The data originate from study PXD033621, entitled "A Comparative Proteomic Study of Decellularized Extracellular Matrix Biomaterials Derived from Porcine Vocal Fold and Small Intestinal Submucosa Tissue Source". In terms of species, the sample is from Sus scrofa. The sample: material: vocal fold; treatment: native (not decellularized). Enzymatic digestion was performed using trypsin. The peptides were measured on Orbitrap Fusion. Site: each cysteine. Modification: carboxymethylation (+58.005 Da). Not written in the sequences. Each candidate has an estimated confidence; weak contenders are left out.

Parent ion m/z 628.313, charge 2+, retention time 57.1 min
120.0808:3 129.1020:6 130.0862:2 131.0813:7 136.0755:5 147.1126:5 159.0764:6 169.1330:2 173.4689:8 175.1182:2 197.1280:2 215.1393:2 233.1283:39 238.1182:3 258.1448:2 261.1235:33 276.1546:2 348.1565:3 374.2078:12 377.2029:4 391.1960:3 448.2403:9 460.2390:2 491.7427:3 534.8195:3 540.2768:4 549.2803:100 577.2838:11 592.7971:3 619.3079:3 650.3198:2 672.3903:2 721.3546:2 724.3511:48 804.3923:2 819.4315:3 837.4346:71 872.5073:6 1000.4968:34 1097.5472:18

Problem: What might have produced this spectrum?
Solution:
1. ASPYLFEATEK: high

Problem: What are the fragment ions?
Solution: 120.0808 is imm F, 129.1020 is y1-H2O, 130.0862 is y1-NH3, 131.0813 is a2, 136.0755 is imm Y, 147.1126 is y1, 159.0764 is b2, 233.1283 is int(PY-CO), 238.1182 is b3-H2O, 258.1448 is y2-H2O, 261.1235 is int(PY), 276.1546 is y2, 348.1565 is int(SPY), 374.2078 is int(PYL), 377.2029 is y3, 448.2403 is y4, 491.7427 is y8-H2O^2, 540.2768 is y9-H2O^2, 549.2803 is y9^2, 577.2838 is y5, 592.7971 is y10^2, 619.3079 is prec-H2O^2, 650.3198 is int(PYLFE), 721.3546 is int(PYLFEA), 724.3511 is y6, 819.4315 is y7-H2O, 837.4346 is y7, 1000.4968 is y8, 1097.5472 is y9

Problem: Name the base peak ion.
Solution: m/z 549.2803 is labelled y9^2, which refers to the last 9 residues (PYLFEATEK), charge 2+.

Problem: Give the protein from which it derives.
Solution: Calcium-activated chloride channel regulator 1 (CLCA1, Q9TUB5), residues 60 to 70 (shared; other genes: 30).